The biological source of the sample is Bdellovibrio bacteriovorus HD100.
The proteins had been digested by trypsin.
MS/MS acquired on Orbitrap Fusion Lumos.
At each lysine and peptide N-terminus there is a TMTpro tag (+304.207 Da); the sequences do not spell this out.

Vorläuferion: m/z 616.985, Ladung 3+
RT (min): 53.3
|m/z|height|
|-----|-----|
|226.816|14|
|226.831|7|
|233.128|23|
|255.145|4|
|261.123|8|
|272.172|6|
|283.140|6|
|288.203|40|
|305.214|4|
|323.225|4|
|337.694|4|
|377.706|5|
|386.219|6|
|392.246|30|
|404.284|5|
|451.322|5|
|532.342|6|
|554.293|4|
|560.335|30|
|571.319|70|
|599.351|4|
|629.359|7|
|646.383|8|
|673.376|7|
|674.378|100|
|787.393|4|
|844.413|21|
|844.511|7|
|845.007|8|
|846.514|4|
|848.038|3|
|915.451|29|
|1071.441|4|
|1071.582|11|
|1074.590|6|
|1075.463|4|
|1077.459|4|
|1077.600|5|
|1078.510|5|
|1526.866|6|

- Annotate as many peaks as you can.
  int PY-28 at 233.128 | int PY at 261.123 | int PAN at 283.140 | y2 at 288.203 | cleaved tag at 305.214 | b1 at 392.246 | a3 at 532.342 | y5-17 at 554.293 | b3 at 560.335 | y5 at 571.319 | a4 at 646.383 | b4 at 674.378 | y7 at 787.393 | y8 at 844.413 | y9 at 915.451 | y10 at 1078.510

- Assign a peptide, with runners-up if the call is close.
  SPANPYAGTDPADLR, firm